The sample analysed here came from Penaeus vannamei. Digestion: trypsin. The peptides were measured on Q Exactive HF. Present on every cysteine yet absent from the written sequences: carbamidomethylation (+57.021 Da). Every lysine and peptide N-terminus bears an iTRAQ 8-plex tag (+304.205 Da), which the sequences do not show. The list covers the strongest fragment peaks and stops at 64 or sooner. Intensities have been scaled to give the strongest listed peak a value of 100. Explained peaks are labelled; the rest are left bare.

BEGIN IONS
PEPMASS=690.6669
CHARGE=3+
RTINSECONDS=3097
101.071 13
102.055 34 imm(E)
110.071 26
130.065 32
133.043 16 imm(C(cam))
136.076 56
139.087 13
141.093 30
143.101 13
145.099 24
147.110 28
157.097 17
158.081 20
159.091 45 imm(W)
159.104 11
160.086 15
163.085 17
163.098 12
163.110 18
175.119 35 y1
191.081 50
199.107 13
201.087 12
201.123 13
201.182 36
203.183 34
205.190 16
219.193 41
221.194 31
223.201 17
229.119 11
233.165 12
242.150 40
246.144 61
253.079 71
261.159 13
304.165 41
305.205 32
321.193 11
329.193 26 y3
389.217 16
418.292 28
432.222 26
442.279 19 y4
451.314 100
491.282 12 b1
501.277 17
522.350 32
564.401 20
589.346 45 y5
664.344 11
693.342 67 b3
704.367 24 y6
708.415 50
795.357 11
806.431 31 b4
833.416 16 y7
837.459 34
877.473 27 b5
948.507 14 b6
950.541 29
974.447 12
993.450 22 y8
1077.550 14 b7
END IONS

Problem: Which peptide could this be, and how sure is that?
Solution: WSDIAAECEN(+0.98)FLGPR
Confidence in the match: 99%
Could also be: none found

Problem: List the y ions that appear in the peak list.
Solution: y1, y3, y4, y5, y6, y7 and y8.

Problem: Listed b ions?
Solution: b1, b3, b4, b5, b6 and b7.